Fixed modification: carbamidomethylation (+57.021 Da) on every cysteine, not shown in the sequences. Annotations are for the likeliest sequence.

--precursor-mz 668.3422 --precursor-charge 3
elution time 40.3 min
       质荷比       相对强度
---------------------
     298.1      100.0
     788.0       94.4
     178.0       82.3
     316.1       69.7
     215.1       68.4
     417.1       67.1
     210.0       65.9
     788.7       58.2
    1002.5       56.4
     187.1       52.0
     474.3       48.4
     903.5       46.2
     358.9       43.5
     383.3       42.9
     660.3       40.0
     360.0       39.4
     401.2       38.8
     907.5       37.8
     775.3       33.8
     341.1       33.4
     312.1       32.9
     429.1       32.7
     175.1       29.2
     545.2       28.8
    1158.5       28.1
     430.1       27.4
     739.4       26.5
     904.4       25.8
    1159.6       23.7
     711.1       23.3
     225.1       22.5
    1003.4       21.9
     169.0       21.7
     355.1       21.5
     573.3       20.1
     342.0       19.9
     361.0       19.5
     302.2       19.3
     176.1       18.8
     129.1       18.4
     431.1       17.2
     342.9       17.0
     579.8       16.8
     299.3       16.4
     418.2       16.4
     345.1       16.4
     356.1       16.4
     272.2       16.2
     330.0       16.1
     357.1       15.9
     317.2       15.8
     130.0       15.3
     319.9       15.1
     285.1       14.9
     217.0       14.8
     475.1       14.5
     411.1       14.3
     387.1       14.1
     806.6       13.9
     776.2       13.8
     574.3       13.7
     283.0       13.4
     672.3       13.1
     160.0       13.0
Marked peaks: 175.1 y1 | 345.1 y3 | 474.3 y4 | 660.3 y6 | 775.3 y7 | 903.5 y8 | 1002.5 y9 | 1158.5 y11 | 579.8 y11 2+ | 387.1 y11 3+ | 711.1 y13 2+ | 739.4 y14 2+ | 788.0 y15 2+ | 215.1 b2 | 316.1 b3 | 672.3 b13 2+ | 298.1 b3-H2O | 411.1 b4-H2O | 187.1 a2 | 475.1 y4 M+1 | 776.2 y7 M+1 | 904.4 y8 M+1 | 1003.4 y9 M+1 | 1159.6 y11 M+1
Hits:
#1 VN(+0.98)TIPGFDGVVKDADEAVR, 0.98
Mods: deamidation on N2
Formula: C87H139N23O31
Matched intensity: 45%
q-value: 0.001
From protein: Propionyl-CoA carboxylase alpha chain, mitochondrial (Pcca, A0A8I6A8G9)
Organism: Rattus norvegicus
Precursor neutral mass: 2002.005 Da

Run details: Material from Rattus norvegicus was analysed. Experimental condition: strain: Sprague-Dawley; material: brain lysate pull-down; extract: streptavidin pull-down, in-gel tryptic digest. Protease: trypsin. Peptides were fragmented with HCD and the spectra were recorded on Orbitrap Fusion Lumos. Fragment m/z values are accurate only to about 0.5.